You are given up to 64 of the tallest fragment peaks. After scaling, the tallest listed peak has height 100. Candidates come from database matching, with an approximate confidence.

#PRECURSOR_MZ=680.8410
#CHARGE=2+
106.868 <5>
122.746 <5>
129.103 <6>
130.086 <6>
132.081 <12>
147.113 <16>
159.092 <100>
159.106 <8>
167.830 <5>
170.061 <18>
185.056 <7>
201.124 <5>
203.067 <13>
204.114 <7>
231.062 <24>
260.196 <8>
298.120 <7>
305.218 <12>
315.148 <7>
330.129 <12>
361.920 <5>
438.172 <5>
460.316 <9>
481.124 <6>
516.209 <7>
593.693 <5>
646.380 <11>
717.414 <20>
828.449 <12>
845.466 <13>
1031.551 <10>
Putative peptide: DDVWQAADSLLK, 0.99
PTMs: none
Molecular formula: C60H93N15O21
Precursor error: +0.3 ppm
Explained intensity: 71%
Bond coverage: 8 of 11
From protein: DNA-binding protein (H16_B1261, Q0K1S3)
Precursor neutral mass: 1359.667 Da
Order taken from the database: A7-D8, S9-L10
What each peak is: 129.103 is y1-18 | 130.086 is y1-17 | 147.113 is y1 | 159.092 is immonium W | 201.124 is SL internal | 203.067 is a2 | 231.062 is b2 | 260.196 is y2 | 330.129 is b3 | 460.316 is y4 | 516.209 is b4 | 646.380 is y6 | 717.414 is y7 | 828.449 is y8-17 | 845.466 is y8 | 1031.551 is y9

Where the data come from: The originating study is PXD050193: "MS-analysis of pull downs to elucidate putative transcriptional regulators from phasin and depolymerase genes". Sample species: Cupriavidus necator H16. Experimental condition: strain: Re2058/pCB113 (derived from H16); material: promoter pull-down eluate from crude protein extract; medium: mineral salts medium with canola oil and urea; treatment: promoter DNA pull-down. Cleavage enzyme: trypsin. Tandem mass spectra were obtained on Q Exactive HF. Processing: isotope clusters collapsed and converted to charge 1; other peaks left as measured.